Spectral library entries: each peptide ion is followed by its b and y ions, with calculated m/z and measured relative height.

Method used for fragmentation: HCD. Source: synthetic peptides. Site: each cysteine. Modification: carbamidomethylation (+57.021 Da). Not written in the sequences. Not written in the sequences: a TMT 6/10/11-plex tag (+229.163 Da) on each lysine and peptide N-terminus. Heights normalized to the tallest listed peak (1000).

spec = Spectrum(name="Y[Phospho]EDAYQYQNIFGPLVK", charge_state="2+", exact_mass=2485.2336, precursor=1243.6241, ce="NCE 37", mz=[376.276, 473.200, 475.344, 588.428, 602.242, 685.481, 717.269, 742.502, 788.307, 889.571, 951.370, 1002.655, 1079.428, 1116.698, 1242.492, 1244.756, 1370.550, 1407.820, 1484.593, 1535.878, 1597.677, 1698.942, 1744.746, 1769.979, 1801.767], i=[1000, 230, 400, 40, 160, 520, 840, 750, 370, 490, 350, 120, 380, 120, 170, 70, 120, 70, 170, 30, 70, 20, 30, 20, 20], label=["y1", "b1", "y2", "y3", "b2", "y4", "b3", "y5", "b4", "y6", "b5", "y7", "b6", "y8", "b7", "y9", "b8", "y10", "b9", "y11", "b10", "y12", "b11", "y13", "b12"])

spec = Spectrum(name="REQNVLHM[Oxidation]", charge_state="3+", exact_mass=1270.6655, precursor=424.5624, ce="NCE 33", mz=[166.053, 258.161, 303.112, 379.211, 416.196, 428.746, 485.288, 515.314, 553.817, 757.415, 856.484, 969.568], i=[280, 20, 80, 210, 20, 630, 1000, 30, 110, 30, 90, 100], label=["y1", "b2++", "y2", "b4++", "y3", "b5++", "b6++", "b2", "b7++", "b4", "b5", "b6"])

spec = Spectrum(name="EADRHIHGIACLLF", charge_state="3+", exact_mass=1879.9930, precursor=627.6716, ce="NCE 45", mz=[166.086, 279.170, 351.193, 359.213, 419.722, 430.250, 476.264, 522.289, 544.794, 545.277, 552.285, 573.304, 629.846, 665.365, 701.378, 745.380, 761.901, 793.428, 838.437, 951.521, 1088.580, 1145.601], i=[170, 50, 70, 100, 130, 30, 160, 50, 290, 290, 20, 1000, 410, 290, 80, 30, 30, 40, 60, 70, 20, 30], label=["y1", "y2", "b4++", "b1", "b5++", "b2", "b6++", "y9++", "b7++", "b3", "y4", "b8++", "b9++", "b10++", "b4", "b11++", "y13++", "y7", "b5", "b6", "b7", "b8"])

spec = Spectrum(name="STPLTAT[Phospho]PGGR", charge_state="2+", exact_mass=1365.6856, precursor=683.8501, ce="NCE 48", mz=[175.119, 232.140, 284.118, 289.162, 317.202, 386.215, 418.250, 628.387, 729.434, 800.472], i=[540, 70, 20, 30, 580, 1000, 540, 210, 100, 30], label=["y1", "y2", "y5++", "y3", "b1", "y4", "b2", "b4", "b5", "b6"])

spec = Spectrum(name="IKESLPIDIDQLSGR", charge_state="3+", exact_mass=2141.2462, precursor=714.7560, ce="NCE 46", mz=[175.119, 232.140, 319.172, 343.254, 350.760, 415.281, 432.257, 458.797, 515.339, 557.299, 560.315, 563.865, 620.407, 677.921, 700.512, 734.463, 788.426, 791.976, 829.555, 903.453, 916.587, 1016.537, 1029.671, 1113.590, 1226.674, 1313.706, 1354.835, 1442.749], i=[410, 120, 180, 330, 120, 770, 160, 910, 400, 20, 1000, 90, 70, 270, 100, 80, 500, 50, 190, 220, 160, 70, 70, 230, 20, 30, 10, 10], label=["y1", "y2", "y3", "b1", "b2++", "b3++", "y4", "b4++", "b5++", "y10++", "y5", "b6++", "b7++", "b8++", "b2", "b9++", "y7", "b10++", "b3", "y8", "b4", "y9", "b5", "y10", "y11", "y12", "b8", "y13"])

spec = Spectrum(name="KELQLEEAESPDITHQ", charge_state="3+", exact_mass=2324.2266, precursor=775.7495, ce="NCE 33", mz=[147.076, 284.135, 294.218, 355.677, 358.739, 385.183, 415.281, 479.310, 498.267, 535.852, 587.428, 600.374, 613.294, 664.895, 700.414, 710.347, 716.471, 764.935, 797.379, 808.451, 829.555, 914.491, 926.421, 957.613, 971.033, 997.458, 1021.557, 1070.697, 1126.501, 1199.740, 1255.544, 1328.783, 1368.628, 1399.820, 1528.862, 1615.894], i=[180, 990, 30, 20, 210, 360, 180, 590, 150, 330, 50, 610, 30, 760, 660, 160, 60, 1000, 120, 930, 60, 810, 40, 80, 140, 50, 170, 40, 40, 50, 20, 50, 20, 40, 50, 30], label=["y1", "y2", "b1++", "y6++", "b2++", "y3", "b3++", "b4++", "y4", "b5++", "b1", "b6++", "y5", "b7++", "b8++", "y6", "b2", "b9++", "y7", "b10++", "b3", "b12++", "y8", "b4", "b13++", "y9", "b14++", "b5", "y10", "b6", "y11", "b7", "y12", "b8", "b9", "b10"])

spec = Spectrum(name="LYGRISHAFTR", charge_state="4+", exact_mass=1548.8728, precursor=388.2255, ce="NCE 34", mz=[175.119, 212.121, 247.640, 276.167, 316.169, 343.254, 352.877, 359.685, 360.224, 376.556, 416.766, 423.235, 460.282, 494.272, 522.789, 528.811, 563.339, 564.330, 604.320, 631.331, 718.363, 919.556], i=[320, 30, 30, 470, 60, 220, 150, 30, 400, 20, 80, 930, 1000, 720, 80, 640, 50, 100, 170, 40, 40, 30], label=["y1", "y3++", "y4++", "y2", "y5++", "b1", "b7+++", "y6++", "b4++", "b8+++", "b5++", "y3", "b6++", "y4", "y9++", "b7++", "b3", "b8++", "y10++", "y5", "y6", "b6"])

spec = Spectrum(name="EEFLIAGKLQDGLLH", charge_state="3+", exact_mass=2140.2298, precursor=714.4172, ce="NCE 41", mz=[156.077, 269.161, 359.213, 439.266, 488.255, 635.324, 673.908, 730.450, 748.408, 794.479, 851.993, 861.492, 880.503, 932.529, 937.045, 989.551], i=[1000, 130, 90, 20, 140, 160, 80, 30, 170, 30, 120, 70, 120, 30, 20, 10], label=["y1", "y2", "b1", "y4", "b2", "b3", "b8++", "b9++", "b4", "b10++", "b11++", "b5", "b12++", "b6", "b13++", "b7"])